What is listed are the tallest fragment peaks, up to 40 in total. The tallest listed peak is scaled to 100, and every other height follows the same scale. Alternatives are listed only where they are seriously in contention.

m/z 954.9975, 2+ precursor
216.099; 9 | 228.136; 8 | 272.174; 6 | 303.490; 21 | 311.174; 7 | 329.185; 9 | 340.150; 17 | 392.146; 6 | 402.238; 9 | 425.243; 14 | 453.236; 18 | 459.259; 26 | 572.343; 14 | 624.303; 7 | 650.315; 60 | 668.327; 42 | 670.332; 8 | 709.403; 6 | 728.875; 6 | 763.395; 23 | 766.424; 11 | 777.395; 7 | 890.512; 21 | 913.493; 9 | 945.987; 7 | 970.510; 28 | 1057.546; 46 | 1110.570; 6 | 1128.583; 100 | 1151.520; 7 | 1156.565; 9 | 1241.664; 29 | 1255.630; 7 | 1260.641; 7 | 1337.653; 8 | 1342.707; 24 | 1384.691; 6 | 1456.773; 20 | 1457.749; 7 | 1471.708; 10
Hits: {"[-17.0265]-QVEINTIASGFGHLGPASK": "99%"}
Molecular formula: C85H133N23O27 | Monoisotopic mass: 1907.9741 Da | Mass error: +3.3 ppm | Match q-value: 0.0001 | From protein: Glutathione synthetase (Gss2, Q86B44) | Location: 218-236 | Organism: Drosophila melanogaster | Order not fixed by the main ion series: Q1-E3, P16-K19
Peaks accounted for:
- y12, 1128.58
- b6-H2O, 650.32
- y11, 1057.55
- b6, 668.33
- y13, 1241.66
- y10, 970.51
- y5, 459.26
- y14, 1342.71
- b7-H2O, 763.40
- y15, 1456.77
- b4, 453.24
- b3, 340.15
- y6, 572.34
- a4, 425.24
- y8, 766.42
- y4, 402.24
- int INT, 329.19
- y9, 913.49
- int NT, 216.10
- b13, 1337.65
- int IN, 228.14
- int INT-H2O, 311.17
- p-H2O++, 945.99
- y7, 709.40
- y15++, 728.88
- y12-H2O, 1110.57

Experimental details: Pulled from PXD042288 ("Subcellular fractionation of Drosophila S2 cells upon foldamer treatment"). The material is from Drosophila melanogaster. Proteolysis was carried out with trypsin. MS2 spectra: HCD, acquired on Q Exactive HF.